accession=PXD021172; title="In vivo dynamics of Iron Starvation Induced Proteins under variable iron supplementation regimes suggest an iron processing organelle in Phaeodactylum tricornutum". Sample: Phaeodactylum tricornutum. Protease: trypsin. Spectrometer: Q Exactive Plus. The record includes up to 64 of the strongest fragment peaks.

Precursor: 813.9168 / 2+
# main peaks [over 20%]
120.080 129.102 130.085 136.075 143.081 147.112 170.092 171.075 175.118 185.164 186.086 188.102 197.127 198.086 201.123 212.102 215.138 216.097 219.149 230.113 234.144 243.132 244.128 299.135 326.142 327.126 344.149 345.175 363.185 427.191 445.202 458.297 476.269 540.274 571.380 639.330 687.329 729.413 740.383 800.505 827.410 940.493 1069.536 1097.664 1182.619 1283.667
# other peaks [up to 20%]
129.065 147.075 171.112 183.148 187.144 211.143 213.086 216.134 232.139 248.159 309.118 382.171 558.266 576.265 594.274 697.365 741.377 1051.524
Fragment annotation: 147.112 = y1 +K; 234.144 = y2 +S; 363.185 = y3 +E; 476.269 = y4 +L; 639.330 = y5 +Y; 740.383 = y6 +T; 827.410 = y7 +S; 940.493 = y8 +L; 1069.536 = y9 +E; 1182.619 = y10 +L; 1283.667 = y11 +T; 129.065 = b1 +(cam)-A; 216.097 = b2 +S; 445.202 = b4 +QT; 687.329 = b6 +LE; 129.102 = y1-H2O; 130.085 = y1-NH3; 216.134 = y2-H2O; 345.175 = y3-H2O; 1051.524 = y9-H2O; 697.365 = y12-H2O(2+); 198.086 = b2-H2O; 326.142 = b3-H2O; 327.126 = b3-NH3; 427.191 = b4-H2O; 540.274 = b5-H2O; 188.102 = a2; 187.144 = int TL-CO; 197.127 = int TL-H2O; 201.123 = int LS; 212.102 = int QT-H2O; 215.138 = int TL; 230.113 = int QT; 243.132 = int LE; 136.075 = imm Y
Sequence: (cam)-ASQTLELSTYLESK 90%
Modified residues: carbamidomethylation on the N-terminus
Formula: C70H115N17O27
Calculated monoisotopic mass: 1625.8148 Da
Precursor error: +2.6 ppm
Share of listed intensity explained: 65%
Bonds covered: 13 of 13
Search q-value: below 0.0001
Measured neutral mass: 1625.819 Da